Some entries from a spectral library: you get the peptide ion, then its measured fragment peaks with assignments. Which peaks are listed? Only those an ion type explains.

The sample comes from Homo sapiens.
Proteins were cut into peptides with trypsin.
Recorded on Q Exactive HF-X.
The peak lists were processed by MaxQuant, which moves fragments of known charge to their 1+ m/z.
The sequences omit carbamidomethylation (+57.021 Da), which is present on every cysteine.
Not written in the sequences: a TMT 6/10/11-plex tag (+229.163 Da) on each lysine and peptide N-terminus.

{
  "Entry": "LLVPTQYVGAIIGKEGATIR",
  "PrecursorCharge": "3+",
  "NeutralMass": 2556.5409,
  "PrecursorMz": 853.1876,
  "mz": [230.171, 555.408, 456.339, 136.076, 343.255, 2557.556, 2003.154, 1414.862, 175.119, 1173.719, 315.260, 881.569, 1060.634, 309.157, 327.167, 517.311, 1513.931, 101.071, 1044.630, 1286.803, 1676.997, 863.558, 181.097, 1357.839, 428.345, 735.499, 171.113, 199.108, 490.231, 753.510, 102.055, 197.129, 230.114, 169.134, 288.204],
  "I": [999, 846, 816, 544, 527, 438, 379, 365, 260, 222, 216, 201, 197, 160, 157, 156, 146, 132, 119, 104, 102, 99, 99, 91, 85, 85, 80, 79, 77, 65, 51, 42, 41, 39, 38],
  "label": ["cleaved tag", "b3", "b2", "Imm-Y", "b1", "precursor", "y17", "y12", "y1", "y9", "a1", "b6", "y8", "internal PTQ-H2O", "internal PTQ", "y5", "y13", "Imm-Q", "b7", "y10", "y14", "b6-H2O", "internal PT-H2O", "y11", "a2", "b5-H2O", "internal IG", "internal PT", "internal PTQY", "b5", "Imm-E", "internal VP", "internal TQ", "internal VP-CO", "y2"]
}
Match probability: 99%

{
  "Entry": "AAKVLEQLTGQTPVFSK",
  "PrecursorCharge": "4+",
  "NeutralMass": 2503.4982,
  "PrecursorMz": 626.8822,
  "mz": [1198.760, 610.378, 1070.700, 1311.844, 463.309, 806.500, 376.277, 230.171, 169.134, 1412.892, 941.658, 120.081, 828.573, 1170.765, 709.448, 197.129, 1597.974, 1469.917, 1283.849, 1451.901, 1394.882, 101.071, 729.505, 1042.706, 186.088, 287.136, 1569.980, 1681.010, 913.662, 800.578, 159.077, 102.055, 1384.898, 1699.023, 215.140],
  "I": [999, 618, 539, 407, 375, 345, 317, 284, 271, 256, 253, 239, 189, 176, 158, 145, 144, 127, 99, 96, 87, 77, 71, 53, 47, 45, 44, 44, 43, 41, 40, 37, 34, 28, 28],
  "label": ["b7", "y3", "b6", "b8", "y2", "y5", "y1", "cleaved tag", "internal PV-CO", "b9", "b5", "Imm-F", "b4", "a7", "y4", "internal PV", "b11", "b10", "a8", "b10-H2O", "b9-H2O", "Imm-Q", "b3", "a6", "internal GQ", "internal TGQ", "a11", "b12-H2O", "a5", "a4", "internal TG", "Imm-E", "a9", "b12", "internal LT"]
}
Match probability: 99%